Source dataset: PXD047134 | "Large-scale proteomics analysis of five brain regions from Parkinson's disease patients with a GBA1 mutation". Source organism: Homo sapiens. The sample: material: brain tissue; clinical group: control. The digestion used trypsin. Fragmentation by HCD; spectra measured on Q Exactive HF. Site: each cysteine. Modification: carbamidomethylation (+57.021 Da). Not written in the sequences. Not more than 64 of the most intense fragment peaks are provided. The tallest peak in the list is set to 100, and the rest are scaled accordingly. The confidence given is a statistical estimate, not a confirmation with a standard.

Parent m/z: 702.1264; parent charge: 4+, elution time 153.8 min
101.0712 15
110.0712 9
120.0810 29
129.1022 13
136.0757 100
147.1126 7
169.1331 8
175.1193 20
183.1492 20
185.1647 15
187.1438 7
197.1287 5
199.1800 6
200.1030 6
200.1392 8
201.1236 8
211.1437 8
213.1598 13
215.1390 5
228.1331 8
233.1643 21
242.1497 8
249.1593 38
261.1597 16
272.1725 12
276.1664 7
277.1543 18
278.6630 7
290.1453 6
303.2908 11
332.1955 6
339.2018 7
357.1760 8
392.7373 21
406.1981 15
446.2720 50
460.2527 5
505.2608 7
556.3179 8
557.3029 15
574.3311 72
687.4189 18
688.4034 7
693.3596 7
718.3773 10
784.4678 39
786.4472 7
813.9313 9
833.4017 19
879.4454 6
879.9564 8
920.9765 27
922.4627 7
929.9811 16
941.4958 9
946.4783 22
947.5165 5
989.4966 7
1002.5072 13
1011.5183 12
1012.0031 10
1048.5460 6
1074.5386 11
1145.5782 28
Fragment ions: 175.12 = y1+, 276.17 = y2+, 446.27 = y4+, 574.33 = y5+, 687.42 = y6+, 784.47 = y7+, 392.74 = y7++, 947.52 = y8+, 941.50 = y16++, 277.15 = b2+, 406.20 = b3+, 505.26 = b4+, 693.36 = b11++, 813.93 = b13++, 879.45 = b14++, 929.98 = b15++, 1011.52 = b16++, 556.32 = y5-H2O+, 557.30 = y5-NH3+, 278.66 = y5-H2O++, 920.98 = b15-H2O++, 1002.51 = b16-H2O++, 249.16 = a2+, 183.15 = internal PL-CO, 187.14 = internal LT-CO, 197.13 = internal LT-H2O, 200.14 = internal VQ-CO, 211.14 = internal PL, 215.14 = internal LT, 228.13 = internal VQ, 242.15 = internal IQ, 339.20 = internal PLQ, 357.18 = internal EVQ, 101.07 = Q immonium, 110.07 = H immonium, 136.08 = Y immonium
Match: YLEVQYKPQVHIQMTYPLQGLTR (99%)
PTMs: none | Formula: C129H201N33O35S | Calculated mass: 2804.4684 Da | Backbone bonds with an ion: 14 of 22 | Protein: Cell adhesion molecule 1 (CADM1, Q9BY67) | Order not shown by the fragments: Y1-L2, Q5-K7, P8-H11, I12-Q13, G20-L21